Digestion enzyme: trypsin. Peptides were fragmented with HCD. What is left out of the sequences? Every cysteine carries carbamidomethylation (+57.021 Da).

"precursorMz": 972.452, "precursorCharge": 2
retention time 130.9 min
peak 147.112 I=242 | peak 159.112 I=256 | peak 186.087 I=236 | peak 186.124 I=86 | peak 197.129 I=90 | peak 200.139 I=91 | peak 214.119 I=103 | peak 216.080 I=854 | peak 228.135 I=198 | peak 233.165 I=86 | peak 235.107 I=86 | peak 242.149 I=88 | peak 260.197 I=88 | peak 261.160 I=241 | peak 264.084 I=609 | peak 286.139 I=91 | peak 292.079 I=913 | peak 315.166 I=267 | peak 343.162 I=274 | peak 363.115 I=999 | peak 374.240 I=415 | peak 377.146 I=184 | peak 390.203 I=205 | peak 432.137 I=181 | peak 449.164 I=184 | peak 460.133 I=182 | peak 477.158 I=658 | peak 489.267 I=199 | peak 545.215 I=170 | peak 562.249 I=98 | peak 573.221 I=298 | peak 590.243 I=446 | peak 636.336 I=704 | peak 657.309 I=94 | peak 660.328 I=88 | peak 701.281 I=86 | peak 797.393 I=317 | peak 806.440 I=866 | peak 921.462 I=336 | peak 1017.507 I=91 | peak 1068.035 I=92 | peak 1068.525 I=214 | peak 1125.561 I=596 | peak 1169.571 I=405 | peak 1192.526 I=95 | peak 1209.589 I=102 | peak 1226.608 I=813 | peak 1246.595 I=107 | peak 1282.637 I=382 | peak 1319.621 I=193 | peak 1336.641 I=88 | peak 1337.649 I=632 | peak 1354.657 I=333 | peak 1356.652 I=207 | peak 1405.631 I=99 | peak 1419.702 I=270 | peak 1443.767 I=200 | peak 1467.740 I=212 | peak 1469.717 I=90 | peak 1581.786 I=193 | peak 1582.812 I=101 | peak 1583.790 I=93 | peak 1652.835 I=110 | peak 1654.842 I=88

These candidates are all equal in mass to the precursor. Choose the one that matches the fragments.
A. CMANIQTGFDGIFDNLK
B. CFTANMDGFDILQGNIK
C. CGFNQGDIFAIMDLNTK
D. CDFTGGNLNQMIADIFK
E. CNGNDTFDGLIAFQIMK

(A)
For the b and y ions, the match counts are 18 for A, 3 for B, 1 for C, 1 for D and 1 for E.

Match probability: 99%
Fragment assignments:
- 147.11: y1
- 186.09: internal-AN
- 200.14: internal-NI-CO
- 228.14: internal-NI
- 233.17: internal-IF-CO
- 242.15: internal-IQ
- 260.20: y2
- 261.16: internal-IF
- 264.08: a2
- 286.14: internal-DGI
- 292.08: b2
- 343.16: internal-DNL
- 363.12: b3
- 374.24: y3
- 377.15: internal-FDN
- 449.16: a4
- 460.13: b4-NH3
- 477.16: b4
- 489.27: y4
- 562.25: a5
- 573.22: b5-NH3
- 590.24: b5
- 636.34: y5
- 701.28: b6-NH3
- 806.44: y7
- 921.46: y8
- 1068.53: y9
- 1125.56: y10
- 1209.59: y11-NH3
- 1226.61: y11
- 1336.64: y12-H2O
- 1337.65: y12-NH3
- 1354.66: y12
- 1467.74: y13
- 1581.79: y14
- 1652.84: y15